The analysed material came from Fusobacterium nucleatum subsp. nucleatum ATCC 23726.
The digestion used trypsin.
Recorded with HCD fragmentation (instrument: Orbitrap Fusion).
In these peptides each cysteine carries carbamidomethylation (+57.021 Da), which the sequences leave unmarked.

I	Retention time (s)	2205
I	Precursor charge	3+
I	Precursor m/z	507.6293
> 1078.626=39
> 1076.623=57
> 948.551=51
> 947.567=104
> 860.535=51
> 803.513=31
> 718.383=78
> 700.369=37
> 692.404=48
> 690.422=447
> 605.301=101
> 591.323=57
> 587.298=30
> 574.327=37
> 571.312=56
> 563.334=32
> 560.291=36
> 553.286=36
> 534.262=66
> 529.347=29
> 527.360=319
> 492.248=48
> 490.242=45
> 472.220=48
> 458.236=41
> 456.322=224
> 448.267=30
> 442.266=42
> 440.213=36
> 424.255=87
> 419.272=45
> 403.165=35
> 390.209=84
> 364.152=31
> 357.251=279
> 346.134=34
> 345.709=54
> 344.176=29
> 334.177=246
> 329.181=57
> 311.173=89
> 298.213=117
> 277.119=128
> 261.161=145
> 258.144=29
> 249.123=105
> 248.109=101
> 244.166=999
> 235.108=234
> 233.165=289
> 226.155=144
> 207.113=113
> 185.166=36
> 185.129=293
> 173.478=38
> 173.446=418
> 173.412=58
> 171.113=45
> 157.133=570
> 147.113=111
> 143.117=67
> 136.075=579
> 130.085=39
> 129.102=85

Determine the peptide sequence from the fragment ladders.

Precursor m/z 507.6293, charge 3+, neutral mass 1519.866 Da.

y ladder as read from the C-terminus, with water plus a proton (19.018) as the base:
y1 147.113: +128.095 = K
y2 244.166: +97.053 = P
y3 357.251: +113.085 = L/I
y4 456.322: +99.071 = V
y5 527.360: +71.038 = A
y6 690.422: +163.062 = Y
y7 803.513: +113.091 = L/I
y8 860.535: +57.022 = G
y9 947.567: +87.032 = S
y10 1076.623: +129.056 = E
Difference between MH+ and the last y ion: 444.25 = a gap (residues unknown)

Stepping through the b ions from the N-terminus, beginning from a proton (1.007):
b2 185.129: +184.122 = tentatively A + L/I, order unknown
b3 298.213: +113.084 = L/I
b5 574.327: +276.114 = tentatively E + F, order unknown
b7 718.383: +144.056 = tentatively G + S, order unknown

From b 298.213, y 1076.623 and the neutral mass: 147.04 = F

Result: <184.122>LFESGLYAVLPK, incomplete where a mass is shown. L is written for L/I.

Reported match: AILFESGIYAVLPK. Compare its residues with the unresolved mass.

184.122 Da is AI, whose residues add up to 184.121.
The whole peptide comes to 1519.865 Da, against 1519.866 measured.

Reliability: 99%
Matched peaks: 147.113 y1+ | 244.166 y2+ | 357.251 y3+ | 456.322 y4+ | 527.360 y5+ | 690.422 y6+ | 345.709 y6++ | 803.513 y7+ | 860.535 y8+ | 947.567 y9+ | 1076.623 y10+ | 185.129 b2+ | 298.213 b3+ | 574.327 b5+ | 718.383 b7+ | 129.102 y1-H2O+ | 130.085 y1-NH3+ | 226.155 y2-H2O+ | 700.369 b7-H2O+ | 157.133 a2+ | 171.113 GI internal | 207.113 YA-CO internal | 233.165 LF-CO internal | 235.108 YA internal | 249.123 FE-CO internal | 258.144 SGI internal | 261.161 LF internal | 277.119 FE internal | 334.177 GIY internal | 364.152 FES internal | 136.075 immonium Y